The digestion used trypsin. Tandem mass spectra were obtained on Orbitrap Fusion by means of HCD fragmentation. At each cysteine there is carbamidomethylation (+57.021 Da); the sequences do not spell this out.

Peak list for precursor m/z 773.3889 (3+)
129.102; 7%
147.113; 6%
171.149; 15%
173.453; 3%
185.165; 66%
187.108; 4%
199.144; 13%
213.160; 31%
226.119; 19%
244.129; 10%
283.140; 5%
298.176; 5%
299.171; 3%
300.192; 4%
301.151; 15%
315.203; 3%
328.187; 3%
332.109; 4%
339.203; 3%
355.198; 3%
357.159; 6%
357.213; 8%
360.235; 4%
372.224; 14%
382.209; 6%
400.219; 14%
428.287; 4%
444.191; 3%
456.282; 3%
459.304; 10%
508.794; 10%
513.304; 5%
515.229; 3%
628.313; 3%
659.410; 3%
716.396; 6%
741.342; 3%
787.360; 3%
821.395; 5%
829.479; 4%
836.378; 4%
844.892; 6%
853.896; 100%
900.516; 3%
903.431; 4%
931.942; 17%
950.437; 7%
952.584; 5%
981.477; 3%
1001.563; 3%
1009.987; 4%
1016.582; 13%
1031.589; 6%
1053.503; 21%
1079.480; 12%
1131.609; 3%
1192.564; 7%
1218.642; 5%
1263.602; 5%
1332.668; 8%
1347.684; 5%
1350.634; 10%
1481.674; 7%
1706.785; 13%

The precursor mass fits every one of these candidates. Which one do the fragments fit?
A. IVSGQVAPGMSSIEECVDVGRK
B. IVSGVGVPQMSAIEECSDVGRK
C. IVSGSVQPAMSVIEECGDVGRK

B
Matched fragment ions of the b and y series: 9 for A, 23 for B and 9 for C.

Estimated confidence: 99%
Ion assignments:
y1: 147.11
y3: 360.24
y4: 459.30
y7: 821.40
y8: 950.44
y9: 1079.48
y10: 1192.56
y11: 1263.60
y12: 1350.63
y13: 1481.67
y13++: 741.34
y15: 1706.79
y15++: 853.90
y16++: 903.43
y17++: 931.94
y18++: 981.48
y19++: 1009.99
y20++: 1053.50
b2: 213.16
b3: 300.19
b4: 357.21
b5: 456.28
b6: 513.30
y1-H2O: 129.10
y15-H2O++: 844.89
b4-H2O: 339.20
a2: 185.17
a5: 428.29
internal VS: 187.11
internal PQ: 226.12
internal VSG: 244.13
internal SGVG: 301.15
internal PQM: 357.16
internal GVPQ: 382.21
internal PQMS: 444.19
internal PQMSA: 515.23
internal PQMSAI: 628.31
Likely co-fragmented peptide: VVESDPM(+15.99)LTANILK/2 at m/z 773.41, with b2 199.14, b3 328.19, y6 659.41, y9 1016.58, y10 1131.61, y11 1218.64, y12 1347.68